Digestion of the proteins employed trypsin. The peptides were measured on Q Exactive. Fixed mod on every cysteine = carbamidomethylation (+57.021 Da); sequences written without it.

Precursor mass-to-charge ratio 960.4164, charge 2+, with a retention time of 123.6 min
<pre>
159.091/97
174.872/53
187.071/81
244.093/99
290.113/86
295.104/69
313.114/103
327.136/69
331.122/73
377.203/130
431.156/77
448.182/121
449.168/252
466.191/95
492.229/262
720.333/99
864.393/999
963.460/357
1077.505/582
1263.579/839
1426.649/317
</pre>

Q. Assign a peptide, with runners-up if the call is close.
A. ADGSYYWNVGSEVDTEK [firm]

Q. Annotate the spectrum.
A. immonium W 159.091, b(2) 187.071, b(3) 244.093, b(4)-H2O 313.114, internal-YY 327.136, b(4) 331.122, y(3) 377.203, y(4) 492.229, y(6) 720.333, y(8) 864.393, y(9) 963.460, y(10) 1077.505, y(11) 1263.579, y(12) 1426.649

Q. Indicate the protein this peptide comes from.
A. Tol-Pal system protein TolR (tolR, P50599), residues 68 to 84.

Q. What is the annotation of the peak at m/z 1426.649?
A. mz=1426.649; ion=y(12); description=the last 12 residues (YWNVGSEVDTEK), charge 1+

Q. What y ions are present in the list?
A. y3, y4, y6, y8, y9, y10, y11 and y12.